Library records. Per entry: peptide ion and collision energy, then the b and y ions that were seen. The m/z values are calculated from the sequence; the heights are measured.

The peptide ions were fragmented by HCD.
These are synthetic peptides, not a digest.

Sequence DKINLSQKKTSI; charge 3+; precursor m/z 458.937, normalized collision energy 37
132.102	86	y1
219.134	76	y2
236.132	5	b4++
244.129	100	b2
320.182	10	y3
336.190	5	b6++
352.719	3	y6++
357.213	66	b3
396.235	45	y7++
448.277	90	y4
452.777	26	y8++
471.256	88	b4
509.798	93	y9++
528.314	9	b9++
566.340	64	y10++
576.372	86	y5
578.838	7	b10++
584.340	36	b5
622.354	7	b11++
671.372	9	b6
704.430	21	y6
791.462	69	y7
904.546	19	y8
1018.589	17	y9

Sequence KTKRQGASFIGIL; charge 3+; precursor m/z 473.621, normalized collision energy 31
132.102	31	y1
245.186	3	y2
429.251	1	b8++
502.785	15	b9++
559.327	9	b10++
587.838	100	b11++
644.380	29	b12++
1004.564	1	b9
1174.669	3	b11

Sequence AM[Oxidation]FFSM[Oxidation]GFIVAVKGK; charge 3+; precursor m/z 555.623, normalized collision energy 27
147.113	16	y1
204.134	11	y2
219.080	40	b2
301.205	13	y6++
332.229	18	y3
357.747	4	y7++
366.148	13	b3
431.298	18	y4
502.335	49	y5
533.310	9	y10++
576.826	29	y11++
601.403	78	y6
650.360	36	y12++
714.487	36	y7
723.894	100	y13++
804.305	22	b7
861.556	7	y8
918.577	11	y9
951.374	16	b8
1064.458	7	b9
1152.645	9	y11

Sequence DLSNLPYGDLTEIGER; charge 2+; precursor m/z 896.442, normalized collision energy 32
175.119	4	y1
229.118	16	b2
316.150	4	b3
361.183	7	y3
430.193	10	b4
474.267	6	y4
543.277	15	b5
603.310	3	y5
625.307	10	y11++
681.849	2	y12++
704.357	5	y6
817.441	12	y7
932.468	3	y8
989.490	12	y9
1152.553	9	y10
1249.606	100	y11
1362.690	4	y12
1476.733	1	y13

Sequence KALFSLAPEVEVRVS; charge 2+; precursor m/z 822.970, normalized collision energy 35
200.139	20	b2
313.223	34	b3
361.219	9	y3
457.751	5	y8++
460.292	65	b4
547.324	11	b5
589.330	7	y5
660.408	11	b6
688.399	18	y6
720.914	2	b13++
731.445	15	b7
817.441	4	y7
914.494	100	y8
957.540	1	b9
985.531	50	y9
1098.615	22	y10
1185.651	39	b11
1332.716	12	y12

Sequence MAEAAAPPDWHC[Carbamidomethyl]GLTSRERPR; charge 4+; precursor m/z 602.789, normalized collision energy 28
203.085	10	b2
332.127	6	b3
403.165	3	b4
474.202	1	b5
518.928	3	y12+++
589.622	9	y14+++
621.973	100	y15+++
645.652	14	y16+++
669.331	5	y17+++
684.849	2	y11++
693.010	8	y18+++
736.024	4	y19+++
759.703	2	y20+++
777.889	5	y12++
835.402	2	y13++
883.929	14	y14++
932.455	18	y15++
967.974	2	y16++
1003.492	1	y17++

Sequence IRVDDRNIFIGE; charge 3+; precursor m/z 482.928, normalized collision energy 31
148.060	28	y1
205.082	34	y2
318.166	2	y3
378.212	2	b6++
435.233	10	b7++
484.288	5	b4
491.775	29	b8++
565.309	100	b9++
599.315	3	b5
621.851	41	b10++
650.362	36	b11++

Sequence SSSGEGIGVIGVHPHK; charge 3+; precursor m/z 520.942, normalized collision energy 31
147.113	60	y1
175.071	79	b2
191.116	17	y3++
284.172	16	y2
381.224	71	y3
394.232	30	y7++
472.277	60	y9++
518.283	22	y4
528.819	13	y10++
557.330	70	y11++
617.352	12	y5
621.851	24	y12++
650.362	50	y13++
674.373	100	y6
693.878	87	y14++
737.394	13	y15++
787.457	76	y7
886.526	11	y8
943.547	99	y9

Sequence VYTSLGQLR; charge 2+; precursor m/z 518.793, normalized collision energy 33
175.119	16	y1
263.139	16	b2
288.203	4	y2
416.262	3	y3
473.283	33	y4
586.367	18	y5
673.399	35	y6
774.447	100	y7
937.510	15	y8

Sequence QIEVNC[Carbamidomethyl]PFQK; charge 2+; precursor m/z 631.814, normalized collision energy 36
147.113	23	y1
242.150	14	b2
275.171	24	y2
371.193	8	b3
422.240	13	y3
519.293	100	y4
679.323	27	y5
793.366	44	y6
892.435	20	y7
1021.477	27	y8
1134.561	1	y9

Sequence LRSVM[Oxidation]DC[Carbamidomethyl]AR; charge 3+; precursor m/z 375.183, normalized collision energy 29
175.119	31	y1
179.116	1	b3++
203.597	1	y3++
228.650	3	b4++
246.156	45	y2
270.192	11	b2
302.168	2	b5++
334.628	2	y5++
357.224	31	b3
406.187	68	y3
456.293	100	b4
505.729	7	y8++
521.214	81	y4
603.328	6	b5
668.249	7	y5
718.355	5	b6